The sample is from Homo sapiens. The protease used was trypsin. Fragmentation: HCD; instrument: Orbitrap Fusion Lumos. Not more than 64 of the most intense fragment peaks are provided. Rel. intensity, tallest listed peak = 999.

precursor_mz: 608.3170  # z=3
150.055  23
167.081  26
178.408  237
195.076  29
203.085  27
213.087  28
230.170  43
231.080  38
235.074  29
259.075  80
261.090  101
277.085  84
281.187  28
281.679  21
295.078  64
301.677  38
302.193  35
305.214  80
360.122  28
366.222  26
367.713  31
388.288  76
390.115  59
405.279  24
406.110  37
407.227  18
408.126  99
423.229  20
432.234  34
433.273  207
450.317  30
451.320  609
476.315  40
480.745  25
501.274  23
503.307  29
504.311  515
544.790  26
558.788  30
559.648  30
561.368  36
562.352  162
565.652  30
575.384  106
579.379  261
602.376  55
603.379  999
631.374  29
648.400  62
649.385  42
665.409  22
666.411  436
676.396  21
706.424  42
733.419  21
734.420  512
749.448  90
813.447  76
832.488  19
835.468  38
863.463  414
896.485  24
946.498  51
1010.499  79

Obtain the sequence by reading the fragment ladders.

Charge 3+ and m/z 608.3170 put the neutral mass of the precursor at 1821.929 Da.

For the y series, read from the C-terminus and start from water plus a proton (19.018):
y1 451.320: +432.302 = K(+304.21)
y2 579.379: +128.059 = Q
y3 666.411: +87.032 = S
y4 813.447: +147.036 = M(+15.99)
Going from the last y ion to the whole peptide (MH+): 1009.49 = a stretch that the mass alone does not identify

b ions, from the N-terminus, starting at a proton (1.007):
b1 433.273: +432.266 = Q with the terminal +304.21
b2 504.311: +71.038 = A
b3 603.379: +99.068 = V
b4 734.420: +131.041 = M
b5 863.463: +129.043 = E
b6 1010.499: +147.036 = M(+15.99)

The match is [+304.2071]-QAVMEM[+15.9949]M[+15.9949]SQK[+304.2071] (calculated mass 1821.928 Da).

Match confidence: firm
Peak assignments:
m/z 235.074: int. M[+15.9949]S
m/z 259.075: int. EM[+15.9949]-H2O
m/z 261.090: int. ME
m/z 277.085: int. EM[+15.9949]
m/z 281.679: y(2)-NH3++
m/z 295.078: int. M[+15.9949]M[+15.9949]
m/z 305.214: intact tag
m/z 390.115: int. MEM[+15.9949]-H2O
m/z 405.279: a(1)+
m/z 407.227: y(4)++
m/z 408.126: int. MEM[+15.9949]
m/z 433.273: b(1)+
m/z 451.320: y(1)+
m/z 476.315: a(2)+
m/z 480.745: y(5)++
m/z 504.311: b(2)+
m/z 561.368: y(2)-H2O+
m/z 562.352: y(2)-NH3+
m/z 575.384: a(3)+
m/z 579.379: y(2)+
m/z 603.379: b(3)+
m/z 648.400: y(3)-H2O+
m/z 649.385: y(3)-NH3+
m/z 666.411: y(3)+
m/z 706.424: a(4)+
m/z 734.420: b(4)+
m/z 749.448: y(4)-CH4SO+
m/z 813.447: y(4)+
m/z 835.468: a(5)+
m/z 863.463: b(5)+
m/z 896.485: y(5)-CH4SO+
m/z 946.498: b(6)-CH4SO+
m/z 1010.499: b(6)+